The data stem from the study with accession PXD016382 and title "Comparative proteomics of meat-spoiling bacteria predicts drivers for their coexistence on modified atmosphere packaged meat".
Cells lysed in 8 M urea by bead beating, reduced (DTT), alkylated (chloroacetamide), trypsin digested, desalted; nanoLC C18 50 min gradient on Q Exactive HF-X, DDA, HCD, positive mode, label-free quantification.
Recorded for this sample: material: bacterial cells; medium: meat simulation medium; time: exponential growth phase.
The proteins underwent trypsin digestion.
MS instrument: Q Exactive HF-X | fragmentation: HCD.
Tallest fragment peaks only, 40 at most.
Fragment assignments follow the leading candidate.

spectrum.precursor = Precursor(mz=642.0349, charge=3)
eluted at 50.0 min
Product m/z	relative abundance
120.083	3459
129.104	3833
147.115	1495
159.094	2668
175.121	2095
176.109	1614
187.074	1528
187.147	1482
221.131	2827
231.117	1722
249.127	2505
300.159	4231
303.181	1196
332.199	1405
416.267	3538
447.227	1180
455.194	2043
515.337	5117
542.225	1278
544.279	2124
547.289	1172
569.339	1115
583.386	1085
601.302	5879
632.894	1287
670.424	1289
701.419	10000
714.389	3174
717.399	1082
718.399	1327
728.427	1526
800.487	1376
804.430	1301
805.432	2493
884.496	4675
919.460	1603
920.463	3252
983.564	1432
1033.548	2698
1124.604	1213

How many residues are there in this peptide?
Number of residues: 17.

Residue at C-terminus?
That is arginine (R).

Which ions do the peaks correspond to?
175.121 = y1 +R | 303.181 = y2 +Q | 416.267 = y3 +I | 515.337 = y4 +V | 701.419 = y5 +W | 800.487 = y6 +V | 583.386 = b5 | 670.424 = b6 +S | 1124.604 = b11 | 455.194 = internal-PGAND | 159.094 = Imm-W

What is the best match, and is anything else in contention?
1) IKEVLSPGANDVWVIQR (0.98)
Another precursor seems to contribute: FTLDSGLSDAVR, charge 2, m/z 640.84; its peaks: 249.127 = b2 | 547.289 = y5 | 717.399 = y7 | 804.430 = y8 | 919.460 = y9